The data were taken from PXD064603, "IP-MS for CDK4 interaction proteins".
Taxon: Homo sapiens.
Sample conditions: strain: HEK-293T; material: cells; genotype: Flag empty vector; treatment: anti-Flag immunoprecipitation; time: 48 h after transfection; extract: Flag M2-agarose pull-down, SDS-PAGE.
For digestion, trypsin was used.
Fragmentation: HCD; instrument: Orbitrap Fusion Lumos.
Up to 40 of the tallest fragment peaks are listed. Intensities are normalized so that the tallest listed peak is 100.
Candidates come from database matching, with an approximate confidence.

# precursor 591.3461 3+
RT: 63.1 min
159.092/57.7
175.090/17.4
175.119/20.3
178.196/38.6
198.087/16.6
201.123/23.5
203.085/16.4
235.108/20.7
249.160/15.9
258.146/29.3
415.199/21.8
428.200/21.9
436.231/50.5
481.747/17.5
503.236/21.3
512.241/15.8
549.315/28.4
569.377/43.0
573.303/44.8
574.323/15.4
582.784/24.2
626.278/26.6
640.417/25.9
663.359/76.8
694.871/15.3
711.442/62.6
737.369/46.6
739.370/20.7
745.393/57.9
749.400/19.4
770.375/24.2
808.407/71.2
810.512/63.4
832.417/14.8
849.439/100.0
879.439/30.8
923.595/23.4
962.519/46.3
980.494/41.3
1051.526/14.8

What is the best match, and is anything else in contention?
1. DKVVVGIVLWNIFNR, 99%

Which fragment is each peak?
849.439: y(6)
663.359: y(5)
810.512: b(8)
711.442: b(7)
159.092: Imm-W
436.231: y(3)
962.519: y(7)
549.315: y(4)
923.595: b(9)
175.119: y(1)
832.417: y(6)-NH3

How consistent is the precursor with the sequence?
Theory gives m/z 591.3454; the error is then +1.1 ppm.

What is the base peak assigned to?
m/z 849.439 = y(6); the last 6 residues (WNIFNR), charge 1+.

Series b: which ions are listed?
b7, b8 and b9.